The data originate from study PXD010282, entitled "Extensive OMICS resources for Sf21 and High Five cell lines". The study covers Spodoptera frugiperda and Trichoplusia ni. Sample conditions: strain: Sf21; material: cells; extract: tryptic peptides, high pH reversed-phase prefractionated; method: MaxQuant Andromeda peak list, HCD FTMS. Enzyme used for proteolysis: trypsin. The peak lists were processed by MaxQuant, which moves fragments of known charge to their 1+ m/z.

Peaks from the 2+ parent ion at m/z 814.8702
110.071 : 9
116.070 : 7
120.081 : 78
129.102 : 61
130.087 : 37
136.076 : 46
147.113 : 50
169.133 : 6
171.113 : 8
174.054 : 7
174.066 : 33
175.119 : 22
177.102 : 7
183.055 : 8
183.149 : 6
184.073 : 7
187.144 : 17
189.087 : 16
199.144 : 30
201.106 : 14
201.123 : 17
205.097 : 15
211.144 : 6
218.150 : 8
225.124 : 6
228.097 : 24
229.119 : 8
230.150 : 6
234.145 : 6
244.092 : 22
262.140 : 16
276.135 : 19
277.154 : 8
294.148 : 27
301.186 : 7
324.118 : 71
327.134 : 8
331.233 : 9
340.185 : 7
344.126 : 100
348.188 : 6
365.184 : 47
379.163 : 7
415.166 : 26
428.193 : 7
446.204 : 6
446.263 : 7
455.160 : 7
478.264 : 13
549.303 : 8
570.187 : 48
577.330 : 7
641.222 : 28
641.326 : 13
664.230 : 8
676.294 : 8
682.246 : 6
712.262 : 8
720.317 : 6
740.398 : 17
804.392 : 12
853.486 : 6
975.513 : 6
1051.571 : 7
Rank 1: [Gln->pyro-Glu]-QDPMDAALYYLAM[Oxidation]K [very high, 99%]
Modified residues: cyclisation to pyroglutamate on the N-terminus and oxidation on M13
Monoisotopic mass: 1627.7262 Da
Precursor error: -0.2 ppm
Explained intensity: 57%
Backbone bonds with an ion: 11 of 13
Stretches of unproven order: Q1-P3
Explained peaks:
110.071 : 9 "unknown"
116.070 : 7 "unknown"
120.081 : 78 "unknown"
129.102 : 61 "y1-H2O"
130.087 : 37 "y1-NH3"
136.076 : 46 "imm. Y"
147.113 : 50 "y1"
169.133 : 6 "unknown"
171.113 : 8 "unknown"
174.054 : 7 "unknown"
174.066 : 33 "unknown"
175.119 : 22 "unknown"
177.102 : 7 "unknown"
183.055 : 8 "unknown"
183.149 : 6 "unknown"
184.073 : 7 "unknown"
187.144 : 17 "unknown"
189.087 : 16 "unknown"
199.144 : 30 "unknown"
201.106 : 14 "unknown"
201.123 : 17 "unknown"
205.097 : 15 "unknown"
211.144 : 6 "unknown"
218.150 : 8 "unknown"
225.124 : 6 "unknown"
228.097 : 24 "unknown"
229.119 : 8 "unknown"
230.150 : 6 "y2-CH4SO"
234.145 : 6 "unknown"
244.092 : 22 "unknown"
262.140 : 16 "unknown"
276.135 : 19 "y2-H2O"
277.154 : 8 "unknown"
294.148 : 27 "y2"
301.186 : 7 "y3-CH4SO"
324.118 : 71 "b3"
327.134 : 8 "unknown"
331.233 : 9 "unknown"
340.185 : 7 "unknown"
344.126 : 100 "int. DPM"
348.188 : 6 "int. ALY"
365.184 : 47 "y3"
379.163 : 7 "unknown"
415.166 : 26 "int. PMDA"
428.193 : 7 "unknown"
446.204 : 6 "unknown"
446.263 : 7 "unknown"
455.160 : 7 "b4"
478.264 : 13 "y4"
549.303 : 8 "unknown"
570.187 : 48 "b5"
577.330 : 7 "y5-CH4SO"
641.222 : 28 "b6"
641.326 : 13 "y5"
664.230 : 8 "unknown"
676.294 : 8 "unknown"
682.246 : 6 "unknown"
712.262 : 8 "b7"
720.317 : 6 "unknown"
740.398 : 17 "y6-CH4SO"
804.392 : 12 "y6"
853.486 : 6 "y7-CH4SO"
975.513 : 6 "unknown"
1051.571 : 7 "unknown"